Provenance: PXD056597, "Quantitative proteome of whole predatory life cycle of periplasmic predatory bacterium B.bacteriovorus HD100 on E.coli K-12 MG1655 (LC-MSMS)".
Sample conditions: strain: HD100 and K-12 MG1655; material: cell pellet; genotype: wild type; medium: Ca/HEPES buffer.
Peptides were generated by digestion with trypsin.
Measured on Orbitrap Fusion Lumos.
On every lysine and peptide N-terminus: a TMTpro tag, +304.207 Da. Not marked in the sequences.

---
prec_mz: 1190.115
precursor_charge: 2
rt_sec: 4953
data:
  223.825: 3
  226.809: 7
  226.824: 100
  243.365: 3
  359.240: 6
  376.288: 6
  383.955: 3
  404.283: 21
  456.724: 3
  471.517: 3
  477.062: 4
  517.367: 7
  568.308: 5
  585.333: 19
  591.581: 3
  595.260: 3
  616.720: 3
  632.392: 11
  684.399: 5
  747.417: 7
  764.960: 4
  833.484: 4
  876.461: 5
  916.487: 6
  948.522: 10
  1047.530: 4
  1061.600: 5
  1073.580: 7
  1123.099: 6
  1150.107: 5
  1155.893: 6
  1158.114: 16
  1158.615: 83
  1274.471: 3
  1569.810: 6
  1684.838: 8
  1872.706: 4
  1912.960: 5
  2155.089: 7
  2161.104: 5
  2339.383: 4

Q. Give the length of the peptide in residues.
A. The peptide has 19 residues.

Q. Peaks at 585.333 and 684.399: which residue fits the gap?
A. Here the gap is 99.066, a match for valine (V) with its residue mass of 99.068.

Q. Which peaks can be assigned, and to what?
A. 359.24 y3 +ALR, 585.33 y5 +PE, 684.40 y6 +V, 916.49 y8 +MT, 404.28 b1 +V, 517.37 b2 +I, 632.39 b3 +D, 747.42 b4 +D, 876.46 b5 +E, 1047.53 b7 +GN, 568.31 y5-17, 376.29 a1, 1158.11 prec-64^2

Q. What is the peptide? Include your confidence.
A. VIDDEGNM[+15.9949]LGVMTVPEALR
Certainty: secure
Could also be: none found